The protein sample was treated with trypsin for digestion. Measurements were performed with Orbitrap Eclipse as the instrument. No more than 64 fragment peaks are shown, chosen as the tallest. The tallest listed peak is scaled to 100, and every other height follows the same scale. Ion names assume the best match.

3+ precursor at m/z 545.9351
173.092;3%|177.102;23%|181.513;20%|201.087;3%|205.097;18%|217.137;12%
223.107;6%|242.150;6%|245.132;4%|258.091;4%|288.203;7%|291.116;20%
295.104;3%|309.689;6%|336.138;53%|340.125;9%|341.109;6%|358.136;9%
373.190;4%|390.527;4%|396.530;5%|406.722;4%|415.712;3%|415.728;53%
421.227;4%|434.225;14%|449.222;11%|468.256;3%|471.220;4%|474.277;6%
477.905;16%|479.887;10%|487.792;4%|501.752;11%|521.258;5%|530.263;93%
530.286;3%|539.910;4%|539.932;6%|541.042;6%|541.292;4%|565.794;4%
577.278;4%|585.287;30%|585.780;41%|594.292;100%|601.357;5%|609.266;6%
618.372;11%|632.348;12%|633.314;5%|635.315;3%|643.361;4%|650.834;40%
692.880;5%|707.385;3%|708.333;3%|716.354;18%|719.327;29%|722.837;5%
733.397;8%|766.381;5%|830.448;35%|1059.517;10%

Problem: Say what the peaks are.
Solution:
- 177.102: a2
- 205.097: b2
- 217.137: internal MI-CO
- 242.150: internal IQ
- 245.132: internal MI
- 336.138: b3
- 358.136: internal QGGD
- 373.190: internal MIQ
- 406.722: y9-H2O++
- 415.728: y9++
- 421.227: a4
- 434.225: y14+++
- 449.222: b4
- 474.277: y5
- 477.905: y15+++
- 501.752: y11++
- 521.258: y12-H2O++
- 530.263: y12++
- 539.932: precursor-H2O+++
- 577.278: b5
- 585.287: y13-H2O++
- 585.780: y13-NH3++
- 594.292: y13++
- 632.348: y7
- 650.834: y14++
- 716.354: y15++
- 722.837: b16-NH3++
- 733.397: y8
- 830.448: y9
- 1059.517: y12

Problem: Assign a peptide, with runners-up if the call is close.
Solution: GFMIQGGDPTGTGKGGR (99%)